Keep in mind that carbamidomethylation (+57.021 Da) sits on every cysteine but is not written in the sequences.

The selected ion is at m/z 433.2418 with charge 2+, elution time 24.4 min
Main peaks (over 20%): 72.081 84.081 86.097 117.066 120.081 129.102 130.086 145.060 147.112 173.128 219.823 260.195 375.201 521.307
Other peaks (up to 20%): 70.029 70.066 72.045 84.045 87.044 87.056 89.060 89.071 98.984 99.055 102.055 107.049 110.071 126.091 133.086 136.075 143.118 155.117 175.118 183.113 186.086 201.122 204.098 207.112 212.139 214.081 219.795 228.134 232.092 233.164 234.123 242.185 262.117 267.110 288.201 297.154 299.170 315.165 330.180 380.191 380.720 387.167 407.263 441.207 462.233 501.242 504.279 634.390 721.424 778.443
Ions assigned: immonium L/I (86.097), a2 (117.066), b2 (145.060), y1 (147.112), immonium K-NH3 (84.081), y1-H2O (129.102), y1-NH3 (130.086), y4 (521.307), immonium F (120.081), y2 (260.195), SL-CO internal (173.128), LNF internal (375.201), y3 (407.263), LN internal (228.134), y6 (721.424), SLN internal (315.165), NF internal (262.117), y5 (634.390), immonium N (87.056), NF-CO internal (234.123), b3 (232.092), SL internal (201.122), y7 (778.443), y7-H2O 2+ (380.720), SLNF internal (462.233), b3-H2O (214.081), y4-NH3 (504.279), SLN-H2O internal (297.154), SL-H2O internal (183.113), y2-H2O (242.185), b5-H2O (441.207), a3 (204.098)
Suggested sequence: SGSLNFLK (99%)
Mods: none | Formula: C39H64N10O12 | Monoisotopic mass: 864.4705 Da | Precursor mass error: -1.7 ppm | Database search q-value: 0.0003 | Protein's organism: Plasmodium falciparum | Order not fixed by the main ion series: none

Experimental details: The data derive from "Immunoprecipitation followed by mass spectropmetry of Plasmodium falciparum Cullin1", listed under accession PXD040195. organism=Plasmodium falciparum 3D7. Sample conditions: material: parasite lysate (asexual erythrocytic stages); genotype: GFP-expressing control; treatment: GFP-Trap immunoprecipitation; time: asynchronous culture; medium: RPMI 1640-albumax with human erythrocytes; extract: GFP-Trap eluate, in-gel tryptic digest. Proteins were digested with trypsin. Instrument: Q Exactive HF (fragmentation by HCD).